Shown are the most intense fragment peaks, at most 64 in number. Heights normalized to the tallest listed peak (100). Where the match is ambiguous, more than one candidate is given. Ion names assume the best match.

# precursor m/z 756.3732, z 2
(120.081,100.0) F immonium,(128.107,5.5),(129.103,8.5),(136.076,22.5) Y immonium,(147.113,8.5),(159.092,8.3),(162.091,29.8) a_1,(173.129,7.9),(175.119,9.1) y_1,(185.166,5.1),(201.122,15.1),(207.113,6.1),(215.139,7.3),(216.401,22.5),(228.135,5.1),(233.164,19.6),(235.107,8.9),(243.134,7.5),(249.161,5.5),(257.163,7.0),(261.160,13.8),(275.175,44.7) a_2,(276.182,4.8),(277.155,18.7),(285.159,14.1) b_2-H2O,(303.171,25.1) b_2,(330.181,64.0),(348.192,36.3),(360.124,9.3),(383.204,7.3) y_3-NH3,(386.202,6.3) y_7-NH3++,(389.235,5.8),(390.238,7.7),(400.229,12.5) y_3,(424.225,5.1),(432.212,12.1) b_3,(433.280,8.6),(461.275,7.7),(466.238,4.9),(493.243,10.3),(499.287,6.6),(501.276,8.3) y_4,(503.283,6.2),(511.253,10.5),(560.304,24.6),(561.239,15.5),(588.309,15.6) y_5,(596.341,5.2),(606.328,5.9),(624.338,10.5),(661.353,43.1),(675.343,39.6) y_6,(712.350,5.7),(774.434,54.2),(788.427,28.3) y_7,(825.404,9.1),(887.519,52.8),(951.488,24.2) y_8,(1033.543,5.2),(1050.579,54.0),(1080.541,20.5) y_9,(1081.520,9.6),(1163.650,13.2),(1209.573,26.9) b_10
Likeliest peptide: (+42.01)-FLEEYLSSTPQR (leaning)
Neutral mass: 1510.732 Da

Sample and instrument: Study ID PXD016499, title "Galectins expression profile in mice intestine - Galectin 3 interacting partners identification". This sample is of Mus musculus origin. Conditions of this sample: strain: C57BL/6; material: jejunum enterocytes. The enzyme used for digestion was trypsin. Precursors were fragmented using HCD.